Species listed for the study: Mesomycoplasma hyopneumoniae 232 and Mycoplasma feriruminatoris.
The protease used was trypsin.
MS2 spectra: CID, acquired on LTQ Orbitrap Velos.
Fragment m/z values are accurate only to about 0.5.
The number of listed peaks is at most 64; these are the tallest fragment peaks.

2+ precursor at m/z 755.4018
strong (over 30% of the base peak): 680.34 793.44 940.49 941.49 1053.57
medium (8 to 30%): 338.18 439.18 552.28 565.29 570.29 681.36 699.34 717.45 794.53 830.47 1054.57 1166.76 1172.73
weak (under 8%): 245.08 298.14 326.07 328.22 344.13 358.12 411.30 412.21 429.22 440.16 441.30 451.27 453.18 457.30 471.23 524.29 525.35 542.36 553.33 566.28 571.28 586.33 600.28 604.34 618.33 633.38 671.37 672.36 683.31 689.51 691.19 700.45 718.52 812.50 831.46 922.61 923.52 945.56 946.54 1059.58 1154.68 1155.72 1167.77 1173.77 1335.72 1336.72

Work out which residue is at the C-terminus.
Arginine (R)

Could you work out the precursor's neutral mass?
Subtract 1.00728 from the m/z and multiply the result by 2: 1508.789 Da.

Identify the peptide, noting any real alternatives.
{"EDVLLFIDNIYR": "99%"}

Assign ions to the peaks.
245.08 = b2+, 326.07 = b3-H2O+, 338.18 = y2+, 344.13 = b3+, 429.22 = a4+, 439.18 = b4-H2O+, 451.27 = y3+, 457.30 = b4+, 542.36 = a5+, 552.28 = b5-H2O+, 565.29 = y4+, 566.28 = y4+ isotope, 570.29 = b5+, 571.28 = b5+ isotope, 633.38 = y10++, 680.34 = y5+, 681.36 = y5+ isotope, 699.34 = b6-H2O+, 700.45 = b6-H2O+ isotope, 717.45 = b6+, 718.52 = b6+ isotope, 793.44 = y6+, 794.53 = y6+ isotope, 812.50 = b7-H2O+, 830.47 = b7+, 831.46 = b7+ isotope, 923.52 = y7-NH3+, 940.49 = y7+, 941.49 = y7+ isotope, 945.56 = b8+, 946.54 = b8+ isotope, 1053.57 = y8+, 1054.57 = y8+ isotope, 1059.58 = b9+, 1154.68 = b10-H2O+, 1166.76 = y9+, 1167.77 = y9+ isotope, 1172.73 = b10+, 1173.77 = b10+ isotope, 1335.72 = b11+, 1336.72 = b11+ isotope

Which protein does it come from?
F0F1 ATP synthase subunit beta (FEF30_02980, A0ABD4SXH8, Mesomycoplasma hyopneumoniae), residues 235 to 246 (not unique: other genes encoding it, 3).

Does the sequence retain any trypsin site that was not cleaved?
No, none.

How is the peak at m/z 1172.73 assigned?
m/z 1172.73 is due to b10+, that is, the first 10 residues (EDVLLFIDNI), charge 1+.

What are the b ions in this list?
b2, b3, b4, b5, b6, b7, b8, b9, b10 and b11.